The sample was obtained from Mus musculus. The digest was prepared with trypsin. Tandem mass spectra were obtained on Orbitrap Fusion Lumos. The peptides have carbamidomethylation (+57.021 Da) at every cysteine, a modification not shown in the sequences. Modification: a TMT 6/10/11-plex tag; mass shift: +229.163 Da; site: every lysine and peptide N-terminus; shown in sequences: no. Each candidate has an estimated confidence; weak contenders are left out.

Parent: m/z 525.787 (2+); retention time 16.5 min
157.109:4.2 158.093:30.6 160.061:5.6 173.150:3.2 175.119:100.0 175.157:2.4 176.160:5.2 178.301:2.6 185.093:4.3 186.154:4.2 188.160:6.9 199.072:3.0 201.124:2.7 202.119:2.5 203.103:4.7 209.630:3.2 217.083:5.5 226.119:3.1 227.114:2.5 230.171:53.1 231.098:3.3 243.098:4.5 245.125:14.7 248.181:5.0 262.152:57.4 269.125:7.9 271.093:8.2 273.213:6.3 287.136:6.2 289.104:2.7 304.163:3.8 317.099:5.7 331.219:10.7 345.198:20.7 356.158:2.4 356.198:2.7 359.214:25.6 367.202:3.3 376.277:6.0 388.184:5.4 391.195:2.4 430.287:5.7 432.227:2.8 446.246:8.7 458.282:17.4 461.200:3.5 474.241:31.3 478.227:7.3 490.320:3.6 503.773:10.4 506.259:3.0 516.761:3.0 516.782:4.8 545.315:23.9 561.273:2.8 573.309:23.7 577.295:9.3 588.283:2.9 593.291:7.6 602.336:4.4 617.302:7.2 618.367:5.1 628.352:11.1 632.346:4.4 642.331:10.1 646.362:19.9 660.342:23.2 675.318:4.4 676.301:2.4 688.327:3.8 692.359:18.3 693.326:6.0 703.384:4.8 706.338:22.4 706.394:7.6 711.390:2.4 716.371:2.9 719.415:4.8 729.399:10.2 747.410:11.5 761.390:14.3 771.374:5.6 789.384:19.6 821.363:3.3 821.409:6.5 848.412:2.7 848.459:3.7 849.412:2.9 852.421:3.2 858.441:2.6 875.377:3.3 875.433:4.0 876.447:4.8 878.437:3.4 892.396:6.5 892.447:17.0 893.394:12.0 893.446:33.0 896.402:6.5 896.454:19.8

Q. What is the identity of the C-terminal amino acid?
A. R, arginine.

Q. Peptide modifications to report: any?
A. Modifications to report: none.

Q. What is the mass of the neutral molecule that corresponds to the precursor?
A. The neutral mass is 1049.559 Da, from (m/z − 1.00728) × 2.

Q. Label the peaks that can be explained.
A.
* 157.109 = y1-18
* 158.093 = y1-17
* 175.119 = y1
* 230.171 = whole tag
* 287.136 = y2-17
* 304.163 = y2
* 331.219 = a1
* 359.214 = b1
* 388.184 = y3-17
* 430.287 = a2
* 458.282 = b2
* 506.259 = y4
* 516.782 = precursor-18(2+)
* 545.315 = b3
* 593.291 = y5
* 618.367 = a4
* 628.352 = b4-18
* 646.362 = b4
* 692.359 = y6
* 719.415 = a5
* 729.399 = b5-18
* 747.410 = b5
* 848.459 = a6
* 858.441 = b6-18
* 876.447 = b6

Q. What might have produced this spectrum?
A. {"EVSTTER": "secure, 99%"}
Probably mixed in: DEVSESR/2 at m/z 525.77, with y2 262.152, y3 391.195, b2 474.241, y4 478.227, b3 573.309, y5 577.295, b4 660.342, y6 706.338, b5 789.384